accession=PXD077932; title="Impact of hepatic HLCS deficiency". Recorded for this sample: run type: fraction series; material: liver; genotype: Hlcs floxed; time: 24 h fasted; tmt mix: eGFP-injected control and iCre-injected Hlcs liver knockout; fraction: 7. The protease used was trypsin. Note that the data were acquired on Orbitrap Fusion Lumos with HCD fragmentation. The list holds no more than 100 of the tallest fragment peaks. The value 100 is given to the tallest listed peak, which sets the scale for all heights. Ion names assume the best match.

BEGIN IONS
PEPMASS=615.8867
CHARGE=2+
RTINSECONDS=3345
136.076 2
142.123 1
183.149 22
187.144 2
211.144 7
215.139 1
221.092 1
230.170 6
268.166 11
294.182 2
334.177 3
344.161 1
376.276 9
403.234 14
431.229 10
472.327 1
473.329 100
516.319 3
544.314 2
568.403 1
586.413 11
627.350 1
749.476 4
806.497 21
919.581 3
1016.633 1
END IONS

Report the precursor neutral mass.
1229.759 Da, the result of (m/z minus 1.00728) times 2.

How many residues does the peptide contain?
A total of 9 residues.

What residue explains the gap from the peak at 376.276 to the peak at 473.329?
That is a gap of 97.053, so it matches proline (P) (residue mass 97.053).

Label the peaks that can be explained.
m/z 136.076: immonium Y
m/z 183.149: int. PI-CO
m/z 187.144: a2
m/z 211.144: int. PI
m/z 215.139: b2
m/z 221.092: int. GY
m/z 230.170: whole tag
m/z 268.166: int. PIG
m/z 294.182: b3-H2O
m/z 334.177: int. IGY
m/z 376.276: y1
m/z 431.229: int. PIGY
m/z 473.329: y2
m/z 544.314: int. PIGYI
m/z 568.403: y3-H2O
m/z 586.413: y3
m/z 627.350: b6-H2O
m/z 749.476: y4
m/z 806.497: y5
m/z 919.581: y6
m/z 1016.633: y7

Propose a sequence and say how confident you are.
LTPIGYIPK[TMT6plex] [99%]